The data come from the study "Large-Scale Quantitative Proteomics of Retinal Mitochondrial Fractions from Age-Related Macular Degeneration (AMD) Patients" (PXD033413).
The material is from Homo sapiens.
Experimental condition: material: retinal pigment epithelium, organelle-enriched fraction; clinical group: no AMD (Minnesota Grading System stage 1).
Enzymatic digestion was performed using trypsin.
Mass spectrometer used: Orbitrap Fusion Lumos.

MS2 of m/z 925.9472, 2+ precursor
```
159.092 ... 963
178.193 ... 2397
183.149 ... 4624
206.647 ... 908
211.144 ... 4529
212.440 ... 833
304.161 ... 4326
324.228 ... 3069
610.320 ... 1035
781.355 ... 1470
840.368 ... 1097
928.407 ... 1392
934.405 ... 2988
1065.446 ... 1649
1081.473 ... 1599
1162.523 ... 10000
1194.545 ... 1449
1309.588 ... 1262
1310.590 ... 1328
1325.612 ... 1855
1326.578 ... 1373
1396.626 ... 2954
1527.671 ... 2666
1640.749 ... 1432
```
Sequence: PIIMSFPHFYQADER - 99%
Protein match: Lysosome membrane protein 2 (SCARB2, Q14108)
Residues: 334-348
Protein's organism: Homo sapiens
Precursor neutral mass: 1849.880 Da
Peptide ends: one end was not made by the enzyme
Residues the ladder does not order: P1-I2, P7-H8, Y10-D13, E14-R15
Identified fragments:
183.149  a2
211.144  b2
304.161  y2
324.228  b3
781.355  y6
928.407  y7
1162.523  y9
1309.588  y10
1310.590  y10 13C
1396.626  y11
1527.671  y12
1640.749  y13